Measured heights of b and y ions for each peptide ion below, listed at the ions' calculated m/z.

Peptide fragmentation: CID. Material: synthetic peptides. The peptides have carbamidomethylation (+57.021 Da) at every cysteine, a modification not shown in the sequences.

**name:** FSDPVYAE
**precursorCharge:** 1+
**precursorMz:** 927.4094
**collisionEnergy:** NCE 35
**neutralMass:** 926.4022
Product m/z | I(rel) | annotation
382.161 | 3 | y3
447.187 | 1 | b4
546.256 | 25 | b5
578.282 | 36 | y5
693.309 | 8 | y6
709.319 | 74 | b6
780.341 | 100 | y7

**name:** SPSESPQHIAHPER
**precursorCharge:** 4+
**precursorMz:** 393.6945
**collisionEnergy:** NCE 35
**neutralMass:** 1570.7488
Product m/z | I(rel) | annotation
175.119 | 2 | y1
185.092 | 15 | b2
201.111 | 18 | y3++
269.640 | 2 | y4++
287.156 | 4 | y7+++
304.162 | 4 | y2
305.159 | 3 | y5++
362.193 | 19 | y9+++
401.167 | 9 | b4
425.688 | 1 | b8++
430.230 | 19 | y7++
434.218 | 4 | y11+++
463.229 | 100 | y12+++
466.553 | 5 | b13+++
488.199 | 2 | b5
494.260 | 4 | y8++
495.580 | 20 | y13+++
538.273 | 1 | y4
542.786 | 8 | y9++
586.302 | 29 | y10++
609.310 | 2 | y5
650.823 | 1 | y11++

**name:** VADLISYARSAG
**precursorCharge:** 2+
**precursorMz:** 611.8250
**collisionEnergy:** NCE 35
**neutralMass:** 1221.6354
Product m/z | I(rel) | annotation
234.108 | 2 | y3
286.140 | 11 | b3
356.175 | 2 | y7++
390.210 | 16 | y4
399.224 | 16 | b4
461.247 | 27 | y5
469.259 | 4 | y9++
495.274 | 13 | b9++
512.308 | 44 | b5
538.790 | 16 | b10++
562.291 | 4 | y11++
574.309 | 49 | b11++
599.340 | 4 | b6
624.310 | 27 | y6
711.342 | 100 | y7
762.403 | 9 | b7
824.426 | 31 | y8
833.440 | 7 | b8
937.510 | 4 | y9
989.541 | 13 | b9
1052.537 | 7 | y10
1076.573 | 7 | b10